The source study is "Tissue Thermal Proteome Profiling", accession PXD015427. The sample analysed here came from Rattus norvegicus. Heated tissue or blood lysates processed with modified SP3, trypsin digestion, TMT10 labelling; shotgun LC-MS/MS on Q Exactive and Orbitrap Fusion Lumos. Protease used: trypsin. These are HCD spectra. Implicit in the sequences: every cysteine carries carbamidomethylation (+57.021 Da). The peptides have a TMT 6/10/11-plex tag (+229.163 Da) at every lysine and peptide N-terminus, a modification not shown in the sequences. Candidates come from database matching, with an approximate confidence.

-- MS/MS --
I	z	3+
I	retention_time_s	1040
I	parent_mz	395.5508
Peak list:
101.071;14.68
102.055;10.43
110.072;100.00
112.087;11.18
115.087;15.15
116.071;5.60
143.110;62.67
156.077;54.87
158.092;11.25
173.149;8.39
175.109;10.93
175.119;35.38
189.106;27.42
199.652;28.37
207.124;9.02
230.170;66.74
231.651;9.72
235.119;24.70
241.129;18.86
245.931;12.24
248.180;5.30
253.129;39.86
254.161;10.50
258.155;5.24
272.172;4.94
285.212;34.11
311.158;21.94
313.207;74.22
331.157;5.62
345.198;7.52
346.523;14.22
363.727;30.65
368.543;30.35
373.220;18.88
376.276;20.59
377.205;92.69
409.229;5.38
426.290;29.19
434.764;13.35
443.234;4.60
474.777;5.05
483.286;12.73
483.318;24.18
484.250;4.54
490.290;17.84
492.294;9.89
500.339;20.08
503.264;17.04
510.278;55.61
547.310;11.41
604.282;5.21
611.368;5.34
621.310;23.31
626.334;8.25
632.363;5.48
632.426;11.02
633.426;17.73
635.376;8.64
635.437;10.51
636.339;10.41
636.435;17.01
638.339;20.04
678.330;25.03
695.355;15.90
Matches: {"M[+15.9949]LGQTRPH": "firm, 99%"}
PTMs: oxidation on M1 | Chemical formula: C47[13C]4H86N15[15N]O14S | Explained intensity: 47% | Bond coverage: 7 of 7 | Protein match: Focal adhesion kinase 1 (Ptk2, O35346) | Organism: Rattus norvegicus | Precursor neutral mass: 1183.631 Da
Matched peaks:
156.077  y1
253.129  y2
409.229  y3
510.278  y4
638.339  y5
695.355  y6
377.205  b1
490.290  b2
547.310  b3
235.119  y2-18
621.310  y5-17
311.158  y5-17(2+)
678.330  y6-17
426.290  b2-64
611.368  b4-64
443.234  int GQTR
101.071  imm Q
110.072  imm H
112.087  imm R-17
230.170  cleaved tag